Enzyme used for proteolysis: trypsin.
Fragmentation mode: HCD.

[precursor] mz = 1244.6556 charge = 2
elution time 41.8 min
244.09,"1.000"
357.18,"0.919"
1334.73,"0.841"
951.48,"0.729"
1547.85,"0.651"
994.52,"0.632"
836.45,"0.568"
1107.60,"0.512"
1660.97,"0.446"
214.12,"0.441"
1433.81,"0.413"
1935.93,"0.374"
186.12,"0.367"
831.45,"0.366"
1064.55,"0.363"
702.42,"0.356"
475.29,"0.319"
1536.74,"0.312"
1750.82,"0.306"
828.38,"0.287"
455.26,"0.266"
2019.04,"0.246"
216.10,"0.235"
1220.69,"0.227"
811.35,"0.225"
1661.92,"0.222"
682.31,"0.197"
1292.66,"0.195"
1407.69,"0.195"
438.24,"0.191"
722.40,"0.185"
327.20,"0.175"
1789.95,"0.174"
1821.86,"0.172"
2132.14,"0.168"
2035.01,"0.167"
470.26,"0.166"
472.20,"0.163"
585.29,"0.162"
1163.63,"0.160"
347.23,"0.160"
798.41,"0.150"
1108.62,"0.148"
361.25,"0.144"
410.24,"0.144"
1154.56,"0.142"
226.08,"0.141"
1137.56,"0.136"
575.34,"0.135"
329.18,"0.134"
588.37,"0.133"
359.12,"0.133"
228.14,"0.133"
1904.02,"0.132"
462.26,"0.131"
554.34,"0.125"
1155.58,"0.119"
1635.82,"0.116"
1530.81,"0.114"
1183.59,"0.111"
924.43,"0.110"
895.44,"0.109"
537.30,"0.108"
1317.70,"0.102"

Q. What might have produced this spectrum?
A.
1. NEILDNELNVNLLYENINTIK (confidence 0.99)

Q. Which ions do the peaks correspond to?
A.
m/z 186.12: internal NV-CO
m/z 214.12: internal NV
m/z 216.10: a2+
m/z 226.08: b2-H2O+
m/z 228.14: internal LN
m/z 244.09: b2+
m/z 327.20: internal LNV
m/z 329.18: a3+
m/z 357.18: b3+
m/z 359.12: internal DNE
m/z 361.25: y3+
m/z 470.26: b4+
m/z 472.20: internal LDNE
m/z 475.29: y4+
m/z 585.29: b5+
m/z 588.37: y5+
m/z 682.31: b6-NH3+
m/z 702.42: y6+
m/z 811.35: b7-NH3+
m/z 828.38: b7+
m/z 831.45: y7+
m/z 924.43: b8-NH3+
m/z 994.52: y8+
m/z 1107.60: y9+
m/z 1137.56: b10-NH3+
m/z 1154.56: b10+
m/z 1220.69: y10+
m/z 1317.70: y11-NH3+
m/z 1334.73: y11+
m/z 1433.81: y12+
m/z 1530.81: y13-NH3+
m/z 1547.85: y13+
m/z 1789.95: y15+
m/z 1904.02: y16+
m/z 2019.04: y17+
m/z 2132.14: y18+

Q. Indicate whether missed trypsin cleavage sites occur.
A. No missed cleavages.

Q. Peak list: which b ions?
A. b2, b3, b4, b5, b7 and b10.

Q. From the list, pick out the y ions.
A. y3, y4, y5, y6, y7, y8, y9, y10, y11, y12, y13, y15, y16, y17 and y18.

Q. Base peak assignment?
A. Ion b2+ is the peak at m/z 244.09: the first 2 residues (NE), charge 1+.